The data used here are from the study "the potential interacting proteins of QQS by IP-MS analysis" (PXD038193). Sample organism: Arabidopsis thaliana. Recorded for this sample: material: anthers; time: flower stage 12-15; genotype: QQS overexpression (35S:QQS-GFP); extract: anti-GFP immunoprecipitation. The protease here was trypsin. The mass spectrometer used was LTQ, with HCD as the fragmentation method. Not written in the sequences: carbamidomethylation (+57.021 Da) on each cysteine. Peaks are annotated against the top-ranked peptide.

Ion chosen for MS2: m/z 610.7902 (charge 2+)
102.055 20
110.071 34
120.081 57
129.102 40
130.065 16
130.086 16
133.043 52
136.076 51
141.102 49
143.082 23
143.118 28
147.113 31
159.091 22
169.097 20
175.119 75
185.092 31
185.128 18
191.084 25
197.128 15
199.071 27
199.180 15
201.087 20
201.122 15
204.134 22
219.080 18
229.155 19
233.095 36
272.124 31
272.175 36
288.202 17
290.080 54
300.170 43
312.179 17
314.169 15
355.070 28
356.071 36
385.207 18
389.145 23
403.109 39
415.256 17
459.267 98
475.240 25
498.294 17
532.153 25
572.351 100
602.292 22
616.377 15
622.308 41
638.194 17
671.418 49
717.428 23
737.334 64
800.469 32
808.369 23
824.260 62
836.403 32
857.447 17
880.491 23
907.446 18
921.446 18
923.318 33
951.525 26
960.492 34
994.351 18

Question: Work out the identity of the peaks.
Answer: a1 at 102.055, C(cam) immonium at 133.043, y1 at 175.119, a2 at 233.095, y2 at 288.202, int. CEV at 389.145, b3-H2O at 403.109, y5 at 459.267, b4-H2O at 532.153, y6 at 572.351, y7 at 671.418, y8 at 800.469, y9 at 960.492

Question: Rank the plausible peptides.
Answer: EMCEVLGGGLR
Estimated confidence: very high

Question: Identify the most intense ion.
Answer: The ion y6 gives the peak at m/z 572.351; it corresponds to the last 6 residues (LGGGLR), charge 1+.

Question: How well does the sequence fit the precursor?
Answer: Theoretical m/z = 610.7917, thus error = -2.5 ppm.

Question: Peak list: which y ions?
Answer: y1, y2, y5, y6, y7, y8 and y9.